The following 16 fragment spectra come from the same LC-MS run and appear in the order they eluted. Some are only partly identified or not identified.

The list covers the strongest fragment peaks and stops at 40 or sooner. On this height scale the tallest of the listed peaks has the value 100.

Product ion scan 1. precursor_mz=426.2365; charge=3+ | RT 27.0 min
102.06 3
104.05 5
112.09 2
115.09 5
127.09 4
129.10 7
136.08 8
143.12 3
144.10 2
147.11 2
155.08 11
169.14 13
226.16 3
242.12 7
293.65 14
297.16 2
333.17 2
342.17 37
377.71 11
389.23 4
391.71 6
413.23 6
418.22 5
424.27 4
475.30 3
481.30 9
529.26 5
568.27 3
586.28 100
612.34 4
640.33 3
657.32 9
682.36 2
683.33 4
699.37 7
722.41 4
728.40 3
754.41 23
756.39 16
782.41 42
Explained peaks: {"y1 +K": 147.11, "y4 +TNL": 475.30}
Match: TKINESETNLK (60%) or something else (40%)

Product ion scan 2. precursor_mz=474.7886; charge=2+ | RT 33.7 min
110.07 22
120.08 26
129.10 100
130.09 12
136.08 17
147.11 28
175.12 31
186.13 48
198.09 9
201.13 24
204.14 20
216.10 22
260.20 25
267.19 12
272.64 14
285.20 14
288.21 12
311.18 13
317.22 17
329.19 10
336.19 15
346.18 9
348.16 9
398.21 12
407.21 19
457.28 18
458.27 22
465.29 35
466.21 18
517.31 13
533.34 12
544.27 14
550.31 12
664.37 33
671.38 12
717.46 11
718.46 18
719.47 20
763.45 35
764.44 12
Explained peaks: {"y1 +K": 147.11, "y2 +G": 204.14, "y3 +I": 317.22, "y5 +AE": 517.31, "y6 +F": 664.37, "y7 +V": 763.45, "b2 +GK": 186.13, "b3 +V": 285.20, "y1-H2O": 129.10, "y1-NH3": 130.09, "b3-H2O": 267.19, "internal FAE": 348.16, "imm. F": 120.08}
Match: GKVFAEIGK (99%)

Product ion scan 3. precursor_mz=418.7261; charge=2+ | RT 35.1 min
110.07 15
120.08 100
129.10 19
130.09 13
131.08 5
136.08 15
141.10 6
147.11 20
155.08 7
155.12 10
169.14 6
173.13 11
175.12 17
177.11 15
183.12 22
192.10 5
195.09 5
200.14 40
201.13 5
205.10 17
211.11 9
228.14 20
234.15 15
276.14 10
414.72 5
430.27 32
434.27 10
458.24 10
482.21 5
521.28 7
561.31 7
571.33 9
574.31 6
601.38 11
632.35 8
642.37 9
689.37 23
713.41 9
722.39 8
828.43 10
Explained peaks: {"y1 +K": 147.11, "y2 +S": 234.15, "y4 +PV": 430.27, "y5 +M": 561.31, "y6 +A": 632.35, "y7 +G": 689.37, "b2 +FG": 205.10, "b3 +A": 276.14, "y1-H2O": 129.10, "y1-NH3": 130.09, "a2": 177.11, "imm. F": 120.08}
Match: FGAMPVSK (99%)
Probably co-isolated: INLSDAAHSTVK (3+), giving b2 228.14, y4 434.27, y5 571.33, y6 642.37, y7 713.41, y8 828.43

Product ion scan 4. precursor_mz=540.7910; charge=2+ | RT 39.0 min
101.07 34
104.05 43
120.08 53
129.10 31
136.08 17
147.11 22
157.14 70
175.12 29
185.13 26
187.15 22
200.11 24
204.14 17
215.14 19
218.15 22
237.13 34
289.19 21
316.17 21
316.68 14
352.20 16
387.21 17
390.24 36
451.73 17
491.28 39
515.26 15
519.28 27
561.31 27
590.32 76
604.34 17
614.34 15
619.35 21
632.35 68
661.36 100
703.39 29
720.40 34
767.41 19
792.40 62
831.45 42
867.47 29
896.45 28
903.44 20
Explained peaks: {"y1 +K": 147.11, "y2 +G": 204.14, "y6": 604.34, "y7 +Y": 767.41, "y8 +E": 896.45, "b2 +AI": 185.13, "y1-H2O": 129.10, "a2": 157.14, "imm. Y": 136.08}
Match: AIEYASELGK (90%)

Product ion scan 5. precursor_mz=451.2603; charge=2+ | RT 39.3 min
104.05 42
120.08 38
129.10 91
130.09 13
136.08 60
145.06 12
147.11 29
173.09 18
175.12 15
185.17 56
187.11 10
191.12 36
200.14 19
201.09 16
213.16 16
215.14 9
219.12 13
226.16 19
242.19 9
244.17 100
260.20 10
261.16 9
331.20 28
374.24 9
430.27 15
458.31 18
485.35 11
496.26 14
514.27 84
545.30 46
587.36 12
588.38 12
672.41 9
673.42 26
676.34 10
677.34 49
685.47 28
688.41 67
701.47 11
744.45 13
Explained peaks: {"y1 +K": 147.11, "y2 +P": 244.17, "b2 +SG": 145.06, "y1-NH3": 130.09}
Match: SGDTIALPK (90%)

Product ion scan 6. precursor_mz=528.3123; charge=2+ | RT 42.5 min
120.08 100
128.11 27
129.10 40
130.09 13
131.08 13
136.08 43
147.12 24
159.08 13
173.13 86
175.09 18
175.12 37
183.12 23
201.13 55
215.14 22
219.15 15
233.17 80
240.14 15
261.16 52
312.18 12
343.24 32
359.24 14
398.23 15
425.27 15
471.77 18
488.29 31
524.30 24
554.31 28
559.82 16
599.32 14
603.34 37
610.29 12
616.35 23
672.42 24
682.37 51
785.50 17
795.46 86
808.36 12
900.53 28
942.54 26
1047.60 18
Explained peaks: {"y1 +R": 175.12, "y2 +H": 312.18, "y3 +L": 425.27, "y4 +E": 554.31, "y5 +Q": 682.37, "y6 +L": 795.46, "y6^2": 398.23, "y7 +F": 942.54, "y7^2": 471.77, "b2 +IF": 261.16, "a2": 233.17, "imm. F": 120.08}
Match: IFLQELHR (99%)

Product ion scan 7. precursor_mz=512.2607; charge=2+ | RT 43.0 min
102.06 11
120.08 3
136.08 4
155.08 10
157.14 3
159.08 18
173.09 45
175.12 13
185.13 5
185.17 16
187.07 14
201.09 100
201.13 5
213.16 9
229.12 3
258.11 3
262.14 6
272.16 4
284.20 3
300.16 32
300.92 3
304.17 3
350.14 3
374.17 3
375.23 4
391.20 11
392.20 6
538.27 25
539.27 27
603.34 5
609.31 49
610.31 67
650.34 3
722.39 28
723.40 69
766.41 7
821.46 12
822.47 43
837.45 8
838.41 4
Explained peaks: {"y2 +DK": 262.14, "y3 +I": 375.23, "y5 +DI": 603.34, "y6 +Y": 766.41, "y7 +A": 837.45, "b2 +DA": 187.07, "b3 +A": 258.11, "a2": 159.08, "imm. Y": 136.08}
Match: DAAYDIIDK (90%)

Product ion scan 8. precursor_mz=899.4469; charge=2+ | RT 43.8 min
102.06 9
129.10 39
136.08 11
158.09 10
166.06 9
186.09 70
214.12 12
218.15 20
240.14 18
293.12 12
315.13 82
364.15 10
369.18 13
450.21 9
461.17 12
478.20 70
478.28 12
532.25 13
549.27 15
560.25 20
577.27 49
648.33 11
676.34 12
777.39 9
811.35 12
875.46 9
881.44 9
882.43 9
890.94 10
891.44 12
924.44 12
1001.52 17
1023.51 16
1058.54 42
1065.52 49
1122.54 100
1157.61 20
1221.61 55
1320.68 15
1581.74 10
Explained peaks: {"y4": 478.28, "y8": 881.44, "y10 +PS": 1065.52, "y11 +G": 1122.54, "y12 +V": 1221.61, "y13 +V": 1320.68, "b2 +NA": 186.09, "b3 +E": 315.13, "b4 +Y": 478.20, "b5 +V": 577.27, "b6 +V": 676.34, "y1-H2O": 129.10, "y10-CH4SO": 1001.52, "y11-CH4SO": 1058.54, "y12-CH4SO": 1157.61, "b4-NH3": 461.17, "b5-NH3": 560.25, "a2": 158.09, "a4": 450.21, "a5": 549.27, "internal EY": 293.12, "internal AEY": 364.15, "imm. E": 102.06, "imm. Y": 136.08}
Match: NAEYVVGPSGSC(cam)VAM(ox)LK (99%)

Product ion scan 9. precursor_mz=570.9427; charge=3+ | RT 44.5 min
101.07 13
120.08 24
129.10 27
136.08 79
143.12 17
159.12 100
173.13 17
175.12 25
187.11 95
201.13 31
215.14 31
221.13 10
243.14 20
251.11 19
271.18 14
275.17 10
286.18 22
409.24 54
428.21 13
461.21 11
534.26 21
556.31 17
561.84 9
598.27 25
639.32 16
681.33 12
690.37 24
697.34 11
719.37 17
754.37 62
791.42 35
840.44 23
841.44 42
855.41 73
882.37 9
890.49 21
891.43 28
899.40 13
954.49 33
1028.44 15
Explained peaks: {"y1 +R": 175.12, "y3 +PH": 409.24, "y5 +YF": 719.37, "y7 +GD": 891.43, "b7-H2O": 639.32, "a1": 101.07, "imm. F": 120.08, "imm. Y": 136.08}
Match: QTIADAGYGDYFPHR (90%)

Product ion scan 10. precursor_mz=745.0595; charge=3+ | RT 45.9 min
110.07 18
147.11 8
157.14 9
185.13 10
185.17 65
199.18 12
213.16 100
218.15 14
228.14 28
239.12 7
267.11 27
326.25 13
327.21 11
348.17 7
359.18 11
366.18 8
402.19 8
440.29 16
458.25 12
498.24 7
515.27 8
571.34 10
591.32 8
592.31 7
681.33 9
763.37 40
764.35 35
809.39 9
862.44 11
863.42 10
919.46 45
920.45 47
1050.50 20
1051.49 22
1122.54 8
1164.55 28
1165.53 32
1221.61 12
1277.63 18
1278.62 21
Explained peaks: {"y1 +K": 147.11, "y2 +A": 218.15, "y7": 681.33, "y8 +Q": 809.39, "b2 +AI": 185.13, "a2": 157.14}
Match: AILSGAQAANSPVMIQTSM(ox)GAAK (60%) or something else (40%)
Probably co-isolated: IVINMGVGDATSNAK (2+), giving b2 213.16, b3 326.25, b4 440.29, b5 571.34, y6 591.32, y8 763.37, y9 862.44, y10 919.46, y11 1050.50, y12 1164.55, y13 1277.63

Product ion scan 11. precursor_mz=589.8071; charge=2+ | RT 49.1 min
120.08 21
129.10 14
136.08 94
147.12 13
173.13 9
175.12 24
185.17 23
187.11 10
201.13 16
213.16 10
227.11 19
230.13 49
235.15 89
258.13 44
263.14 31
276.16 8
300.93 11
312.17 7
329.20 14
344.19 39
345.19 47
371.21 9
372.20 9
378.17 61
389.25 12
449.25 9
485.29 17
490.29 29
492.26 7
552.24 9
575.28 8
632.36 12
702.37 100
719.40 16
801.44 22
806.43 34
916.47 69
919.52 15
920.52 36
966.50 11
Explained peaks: {"y1 +R": 175.12, "y4 +MAL": 490.29, "y6 +PD": 702.37, "y7 +V": 801.44, "y8 +D": 916.47, "b2 +YV": 263.14, "b3 +D": 378.17, "a2": 235.15, "imm. Y": 136.08}
Match: YVDVPDMALR (99%)

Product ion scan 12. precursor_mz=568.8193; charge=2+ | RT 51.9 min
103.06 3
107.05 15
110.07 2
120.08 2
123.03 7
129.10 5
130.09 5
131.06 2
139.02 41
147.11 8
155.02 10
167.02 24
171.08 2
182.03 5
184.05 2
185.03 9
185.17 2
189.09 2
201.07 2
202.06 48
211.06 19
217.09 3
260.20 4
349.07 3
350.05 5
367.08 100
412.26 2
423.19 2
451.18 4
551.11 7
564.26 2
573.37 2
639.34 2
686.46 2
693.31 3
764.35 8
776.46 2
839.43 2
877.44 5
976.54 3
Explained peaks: {"y1 +K": 147.11, "y2 +I": 260.20, "y5 +EAI": 573.37, "y6 +I": 686.46, "y7^2 +H": 412.26, "b4": 451.18, "b6 +IE": 693.31, "b7 +A": 764.35, "b8 +I": 877.44, "y1-H2O": 129.10, "y1-NH3": 130.09, "a4": 423.19, "imm. H": 110.07}
Match: (pyro)-QMAHIEAIIK (90%)

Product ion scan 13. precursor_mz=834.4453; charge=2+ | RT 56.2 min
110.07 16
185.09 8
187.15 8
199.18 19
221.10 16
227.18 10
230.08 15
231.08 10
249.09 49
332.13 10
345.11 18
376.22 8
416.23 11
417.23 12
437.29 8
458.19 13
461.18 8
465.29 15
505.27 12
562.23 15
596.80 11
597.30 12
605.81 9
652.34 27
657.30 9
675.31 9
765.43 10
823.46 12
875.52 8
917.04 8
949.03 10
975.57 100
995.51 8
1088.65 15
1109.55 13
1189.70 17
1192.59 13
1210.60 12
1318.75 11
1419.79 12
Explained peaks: {"y3 +QTK": 376.22, "y4 +E": 505.27, "y5 +F": 652.34, "y6 +I": 765.43, "y8 +PL": 975.57, "y9 +L": 1088.65, "y10 +T": 1189.70, "y11 +E": 1318.75, "y12 +T": 1419.79, "b2 +M(ox)T": 249.09, "b2-CH4SO": 185.09, "b2-H2O": 231.08, "b3-H2O": 332.13, "b4-H2O": 461.18, "b5-H2O": 562.23, "b6-H2O": 675.31, "a2": 221.10, "internal LI-CO": 199.18, "internal LI": 227.18}
Match: M(ox)TTETLPLIFEQTK (99%)

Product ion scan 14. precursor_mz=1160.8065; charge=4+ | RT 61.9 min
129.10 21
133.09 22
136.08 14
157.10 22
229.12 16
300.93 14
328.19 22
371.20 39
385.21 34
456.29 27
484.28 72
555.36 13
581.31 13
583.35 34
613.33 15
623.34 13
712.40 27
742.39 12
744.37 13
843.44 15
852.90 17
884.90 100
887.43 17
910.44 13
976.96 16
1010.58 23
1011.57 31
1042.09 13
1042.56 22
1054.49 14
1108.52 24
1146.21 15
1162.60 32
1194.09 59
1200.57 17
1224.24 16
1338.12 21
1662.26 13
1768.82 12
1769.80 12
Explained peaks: {"y4": 581.31, "y7 +AEE": 910.44, "y14^2": 884.90, "y16^2 +AI": 976.96, "y20^2": 1194.09, "b2 +GV": 157.10, "b4 +VD": 371.20, "b5 +L": 484.28, "b6 +V": 583.35, "b7 +E": 712.40, "b8 +M": 843.44, "y14-CH4SO^2": 852.90, "a2": 129.10, "a5": 456.29, "a6": 555.36, "internal DL": 229.12, "internal VDL": 328.19, "imm. Y": 136.08}
Match: GVVDLVEMQAYLYENELGDDPHTVAIPEDM(ox)QELAEEYRDK (90%)

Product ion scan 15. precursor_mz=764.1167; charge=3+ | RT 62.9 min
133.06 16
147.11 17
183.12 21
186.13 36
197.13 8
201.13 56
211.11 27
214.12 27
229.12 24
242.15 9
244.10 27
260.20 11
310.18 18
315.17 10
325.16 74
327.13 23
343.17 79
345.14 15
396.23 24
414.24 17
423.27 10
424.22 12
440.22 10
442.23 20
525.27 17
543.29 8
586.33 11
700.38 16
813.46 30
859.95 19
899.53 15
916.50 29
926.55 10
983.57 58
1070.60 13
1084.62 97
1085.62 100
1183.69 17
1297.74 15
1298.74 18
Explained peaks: {"y1 +K": 147.11, "y9": 899.53, "y11 +GN": 1070.60, "y12 +L": 1183.69, "b2 +LQ": 242.15, "b4 +AE": 442.23, "y2-NH3": 201.13, "b4-H2O": 424.22, "a4": 414.24}
Match: LQAEGSVIPVLLGNPEVIAATAK (90%)
Probably co-isolated: EVNVTGILNYLYK (2+), giving b2 229.12, y2 310.18, b3 343.17, y3 423.27, b5 543.29, y4 586.33, y5 700.38, y6 813.46, y7 926.55, y8 983.57, y9 1084.62, y11 1297.74

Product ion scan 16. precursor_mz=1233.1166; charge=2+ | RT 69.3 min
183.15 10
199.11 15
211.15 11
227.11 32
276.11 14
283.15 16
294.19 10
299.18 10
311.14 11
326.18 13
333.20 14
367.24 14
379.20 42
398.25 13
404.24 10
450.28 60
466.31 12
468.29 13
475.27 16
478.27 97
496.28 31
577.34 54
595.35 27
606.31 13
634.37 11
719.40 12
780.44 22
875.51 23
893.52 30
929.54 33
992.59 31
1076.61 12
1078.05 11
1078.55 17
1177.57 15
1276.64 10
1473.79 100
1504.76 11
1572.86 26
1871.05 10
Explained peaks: {"y10": 1177.57, "y11 +V": 1276.64, "y13 +DL": 1504.76, "y19^2": 1078.05, "b2 +YF": 311.14, "a2": 283.15, "y19^2+i": 1078.55}
Match: YFPEPDLVDLVIDDEWMAAVK (60%) or something else (40%)

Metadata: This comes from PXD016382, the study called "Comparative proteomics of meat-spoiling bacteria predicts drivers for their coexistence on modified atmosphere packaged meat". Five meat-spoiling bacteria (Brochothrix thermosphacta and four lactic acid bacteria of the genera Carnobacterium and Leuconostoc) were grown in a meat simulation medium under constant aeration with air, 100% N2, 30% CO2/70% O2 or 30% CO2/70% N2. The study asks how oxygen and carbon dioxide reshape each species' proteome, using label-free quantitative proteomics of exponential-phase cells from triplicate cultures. Recorded for this sample: material: bacterial cells; medium: meat simulation medium; time: exponential growth phase. Proteolysis was carried out with trypsin. MS/MS on Q Exactive HF-X, fragmentation by HCD.